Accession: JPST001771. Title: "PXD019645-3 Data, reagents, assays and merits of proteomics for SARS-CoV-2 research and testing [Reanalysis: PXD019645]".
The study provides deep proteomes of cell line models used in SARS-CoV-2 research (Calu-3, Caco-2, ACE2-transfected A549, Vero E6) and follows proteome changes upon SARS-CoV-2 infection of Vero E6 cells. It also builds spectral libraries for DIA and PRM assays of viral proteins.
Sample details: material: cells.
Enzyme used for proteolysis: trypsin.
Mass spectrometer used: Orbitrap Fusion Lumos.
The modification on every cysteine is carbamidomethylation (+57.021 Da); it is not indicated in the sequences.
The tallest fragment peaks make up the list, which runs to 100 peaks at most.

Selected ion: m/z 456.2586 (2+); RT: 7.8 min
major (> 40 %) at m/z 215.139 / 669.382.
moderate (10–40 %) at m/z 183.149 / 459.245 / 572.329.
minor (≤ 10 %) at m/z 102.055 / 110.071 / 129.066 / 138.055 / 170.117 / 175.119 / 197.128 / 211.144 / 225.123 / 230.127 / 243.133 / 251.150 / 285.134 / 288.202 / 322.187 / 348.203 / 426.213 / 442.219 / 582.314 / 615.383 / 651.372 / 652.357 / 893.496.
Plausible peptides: {"EIPLHFR": 0.99}
Elemental formula: C43H66N12O10
Error: +0.2 ppm
Bonds covered: 5 of 6
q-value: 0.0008
Peak labels:
| m/z | ion |
|---|---|
| 175.119 | y1 |
| 322.187 | y2 |
| 459.245 | y3 |
| 572.329 | y4 |
| 669.382 | y5 |
| 243.133 | b2 |
| 442.219 | y3-NH3 |
| 652.357 | y5-NH3 |
| 225.123 | b2-H2O |
| 102.055 | a1 |
| 215.139 | a2 |
| 183.149 | internal IP-CO |
| 211.144 | internal IP |
| 251.150 | internal LH |
| 285.134 | internal HF |
| 348.203 | internal PLH |
| 110.071 | imm. H |